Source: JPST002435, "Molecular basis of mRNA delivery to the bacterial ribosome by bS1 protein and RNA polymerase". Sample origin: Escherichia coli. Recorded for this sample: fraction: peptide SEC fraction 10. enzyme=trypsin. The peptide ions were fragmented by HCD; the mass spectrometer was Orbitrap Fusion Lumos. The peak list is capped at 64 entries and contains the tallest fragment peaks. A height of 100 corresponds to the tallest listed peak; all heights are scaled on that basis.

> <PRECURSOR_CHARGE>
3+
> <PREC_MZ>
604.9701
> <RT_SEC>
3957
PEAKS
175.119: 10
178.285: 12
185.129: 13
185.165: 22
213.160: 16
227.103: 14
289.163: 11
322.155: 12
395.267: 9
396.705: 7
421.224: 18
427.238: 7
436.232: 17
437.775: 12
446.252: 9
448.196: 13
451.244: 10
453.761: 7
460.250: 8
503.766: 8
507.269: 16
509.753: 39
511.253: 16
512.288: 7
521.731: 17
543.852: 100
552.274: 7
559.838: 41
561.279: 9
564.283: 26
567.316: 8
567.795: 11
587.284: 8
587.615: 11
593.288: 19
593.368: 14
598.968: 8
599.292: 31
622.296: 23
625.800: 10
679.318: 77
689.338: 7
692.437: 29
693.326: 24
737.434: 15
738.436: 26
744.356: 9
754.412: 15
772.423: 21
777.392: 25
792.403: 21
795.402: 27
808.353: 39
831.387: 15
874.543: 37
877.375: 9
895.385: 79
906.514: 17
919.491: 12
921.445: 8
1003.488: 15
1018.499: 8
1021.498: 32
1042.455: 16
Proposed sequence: ELTNHSLPEIGDAFGGR [near certain, 99%]
Mods: none
Explained intensity: 33%
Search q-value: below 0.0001
Protein match: Chromosomal replication initiator protein DnaA (dnaA, Q8XBZ3)
Organism: Escherichia coli
Precursor neutral mass: 1811.888 Da
Order taken from the database: E1-L7
Fragment annotation: y7 (679.32), y10^2+ (509.75), b9 (1021.50), prec-17^3+ (599.29), b7 (795.40), b7-18 (777.39), y6 (622.30), y8 (792.40), y4 (436.23), y5 (507.27), b9^2+ (511.25), b9-18 (1003.49), y3 (289.16), b10^2+ (567.80), y1 (175.12), y10 (1018.50), prec-18^3+ (598.97), y9 (921.45), y8^2+ (396.71), b13^2+ (689.34)